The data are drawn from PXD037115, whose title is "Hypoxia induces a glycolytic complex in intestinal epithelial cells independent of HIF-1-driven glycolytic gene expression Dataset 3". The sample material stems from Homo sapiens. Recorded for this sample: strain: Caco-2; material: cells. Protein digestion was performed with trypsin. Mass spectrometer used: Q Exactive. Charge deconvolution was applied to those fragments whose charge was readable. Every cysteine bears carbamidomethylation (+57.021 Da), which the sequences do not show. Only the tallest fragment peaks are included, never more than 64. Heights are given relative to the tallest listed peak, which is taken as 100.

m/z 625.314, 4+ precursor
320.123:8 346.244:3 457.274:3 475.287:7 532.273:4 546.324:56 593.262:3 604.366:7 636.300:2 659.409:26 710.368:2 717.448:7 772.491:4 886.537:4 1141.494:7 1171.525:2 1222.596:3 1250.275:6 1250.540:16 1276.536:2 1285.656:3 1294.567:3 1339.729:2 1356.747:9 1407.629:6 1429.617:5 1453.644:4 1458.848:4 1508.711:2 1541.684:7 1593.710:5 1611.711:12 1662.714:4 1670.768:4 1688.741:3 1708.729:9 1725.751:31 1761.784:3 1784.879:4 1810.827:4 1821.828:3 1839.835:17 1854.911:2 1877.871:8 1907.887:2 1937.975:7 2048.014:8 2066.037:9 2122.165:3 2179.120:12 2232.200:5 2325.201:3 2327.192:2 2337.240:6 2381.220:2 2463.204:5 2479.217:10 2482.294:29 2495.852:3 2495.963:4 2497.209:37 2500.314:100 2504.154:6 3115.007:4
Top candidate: NGFIQSLKDDPSQSANLLAEAKK and an aluminium ion in place of three protons (+23.958 Da), position not fixed by the fragments
Confidence: low, 40%
Alternative assignments: anything else - low, 60%
Fragment assignments: 346.244 is y3 | 475.287 is y4 | 546.324 is y5 | 659.409 is y6 | 772.491 is y7 | 886.537 is y8 | 1356.747 is y13 | 2327.192 is y21 | 1541.684 is b14 | 1839.835 is b17 | 457.274 is y4-H2O | 1339.729 is y13-NH3 | 1821.828 is b17-H2O